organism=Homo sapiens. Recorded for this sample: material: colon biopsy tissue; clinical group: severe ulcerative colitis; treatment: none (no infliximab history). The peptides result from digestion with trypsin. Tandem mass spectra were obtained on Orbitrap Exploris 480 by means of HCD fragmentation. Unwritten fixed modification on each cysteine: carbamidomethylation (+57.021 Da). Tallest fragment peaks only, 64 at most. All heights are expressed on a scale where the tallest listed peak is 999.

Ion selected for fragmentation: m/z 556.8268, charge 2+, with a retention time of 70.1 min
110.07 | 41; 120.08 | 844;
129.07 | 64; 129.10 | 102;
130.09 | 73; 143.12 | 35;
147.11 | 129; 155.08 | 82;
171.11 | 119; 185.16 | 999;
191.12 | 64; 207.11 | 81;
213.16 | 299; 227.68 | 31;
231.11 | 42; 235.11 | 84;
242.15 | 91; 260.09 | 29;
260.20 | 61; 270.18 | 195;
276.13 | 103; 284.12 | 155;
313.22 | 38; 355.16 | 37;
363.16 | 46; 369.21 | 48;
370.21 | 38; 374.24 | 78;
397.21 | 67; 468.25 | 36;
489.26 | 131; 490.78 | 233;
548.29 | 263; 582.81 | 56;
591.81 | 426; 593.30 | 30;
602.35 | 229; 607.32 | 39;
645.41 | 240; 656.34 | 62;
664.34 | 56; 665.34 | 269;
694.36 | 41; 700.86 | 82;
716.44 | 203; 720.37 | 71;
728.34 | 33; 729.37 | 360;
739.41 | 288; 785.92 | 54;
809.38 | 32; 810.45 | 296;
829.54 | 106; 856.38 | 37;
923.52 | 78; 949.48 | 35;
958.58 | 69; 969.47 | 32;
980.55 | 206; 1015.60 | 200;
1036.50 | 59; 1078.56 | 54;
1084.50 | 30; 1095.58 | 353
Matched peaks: 645.41: y5; 716.44: y6 +A; 958.58: y8 +EI; 1015.60: y9 +G; 155.08: b2 +PG; 284.12: b3 +E; 397.21: b4 +I; 468.25: b5 +A; 369.21: a4; 120.08: immonium F
Proposed sequence: PGEIAPLLFR (70%)
Precursor neutral mass: 1111.639 Da